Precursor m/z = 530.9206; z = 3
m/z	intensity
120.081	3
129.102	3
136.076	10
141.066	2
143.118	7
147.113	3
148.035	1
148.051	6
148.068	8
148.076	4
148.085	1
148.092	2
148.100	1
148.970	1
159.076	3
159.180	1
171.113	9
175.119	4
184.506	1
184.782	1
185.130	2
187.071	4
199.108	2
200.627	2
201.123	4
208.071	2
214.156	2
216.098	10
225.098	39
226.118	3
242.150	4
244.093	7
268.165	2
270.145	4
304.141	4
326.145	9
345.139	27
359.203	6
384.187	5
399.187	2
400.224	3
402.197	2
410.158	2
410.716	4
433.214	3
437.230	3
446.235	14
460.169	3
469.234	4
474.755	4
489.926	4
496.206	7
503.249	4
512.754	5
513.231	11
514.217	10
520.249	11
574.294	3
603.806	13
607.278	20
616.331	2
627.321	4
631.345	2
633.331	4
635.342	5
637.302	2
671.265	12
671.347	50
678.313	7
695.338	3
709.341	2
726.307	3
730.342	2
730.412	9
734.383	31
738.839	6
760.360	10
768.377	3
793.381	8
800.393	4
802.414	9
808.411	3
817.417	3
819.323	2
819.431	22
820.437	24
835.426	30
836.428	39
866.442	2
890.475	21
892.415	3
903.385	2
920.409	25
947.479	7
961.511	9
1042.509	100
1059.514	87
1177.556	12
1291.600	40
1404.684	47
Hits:
* ADLNQGIGEPQSPSR, carrying a sodium ion in place of a proton (+21.982 Da) at an undetermined site, 90%
Source protein: EF-hand domain-containing protein D2 (Efhd2, Q9D8Y0); Residues: 63-77; Species: Mus musculus
Matched peaks:
159.076,a2
175.119,y1
187.071,b2
359.203,y3
446.235,y4
574.294,y5
637.302,y12-H2O^2
671.347,y6
695.338,b7-NH3
760.360,y14^2
892.415,a9
903.385,b9-NH3
920.409,b9
1177.556,y11
1291.600,y12
1404.684,y13

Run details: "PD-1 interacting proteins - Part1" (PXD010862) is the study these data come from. Source species: Mus musculus. The study identifies proteins interacting with the coinhibitory receptor PD-1 in primary mouse CD4+ effector T cells by affinity purification of endogenously Twin-Strep-tagged PD-1 followed by mass spectrometry. Cells from PD-1-OST knock-in mice and from wild-type control mice were left unstimulated or treated with pervanadate for 2, 5 or 15 min, in three independent biological replicates. Proteolysis: trypsin. What were the spectra measured on? Orbitrap Fusion Lumos. Multiply charged fragments may be listed at their singly charged m/z, since the data were charge-deconvoluted.